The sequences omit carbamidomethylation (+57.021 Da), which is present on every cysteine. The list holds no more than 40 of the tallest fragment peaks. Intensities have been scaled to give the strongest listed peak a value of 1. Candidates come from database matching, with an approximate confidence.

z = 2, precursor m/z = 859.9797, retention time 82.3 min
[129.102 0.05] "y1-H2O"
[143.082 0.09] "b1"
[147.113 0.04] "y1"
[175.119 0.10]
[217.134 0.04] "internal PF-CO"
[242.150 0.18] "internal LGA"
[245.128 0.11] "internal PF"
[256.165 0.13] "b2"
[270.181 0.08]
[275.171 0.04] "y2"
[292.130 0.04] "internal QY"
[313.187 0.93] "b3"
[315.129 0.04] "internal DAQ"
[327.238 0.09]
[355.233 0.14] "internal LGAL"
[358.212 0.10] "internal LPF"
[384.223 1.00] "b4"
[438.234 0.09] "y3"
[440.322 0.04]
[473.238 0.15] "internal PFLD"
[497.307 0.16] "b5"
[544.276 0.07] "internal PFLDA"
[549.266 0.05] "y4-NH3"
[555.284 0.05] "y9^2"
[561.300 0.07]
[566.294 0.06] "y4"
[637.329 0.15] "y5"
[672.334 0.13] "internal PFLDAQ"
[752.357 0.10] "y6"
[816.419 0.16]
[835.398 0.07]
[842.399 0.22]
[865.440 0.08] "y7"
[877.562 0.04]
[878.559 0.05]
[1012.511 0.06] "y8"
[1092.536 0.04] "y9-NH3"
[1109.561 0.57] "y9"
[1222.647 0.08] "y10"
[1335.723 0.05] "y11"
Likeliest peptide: [+43.0058]-VLGALLPFLDAQYQK
Probability correct: 0.99
PTMs: carbamylation on the N-terminus | Explained intensity: 84% | Species: Homo sapiens | Order taken from the database: none

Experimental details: The sample originates from Homo sapiens. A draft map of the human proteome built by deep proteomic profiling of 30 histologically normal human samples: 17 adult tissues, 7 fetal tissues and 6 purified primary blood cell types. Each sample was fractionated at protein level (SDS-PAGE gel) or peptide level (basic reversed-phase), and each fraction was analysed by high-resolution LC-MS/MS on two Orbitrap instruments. Sample details: clinical group: histologically normal; time: adult; material: CD4+ T cells; extract: basic reversed-phase peptide fractionation; method: basic reversed-phase fractionation, LTQ Orbitrap Elite; fraction: 04. Proteins were subjected to digestion with trypsin. Peptides were fragmented with HCD.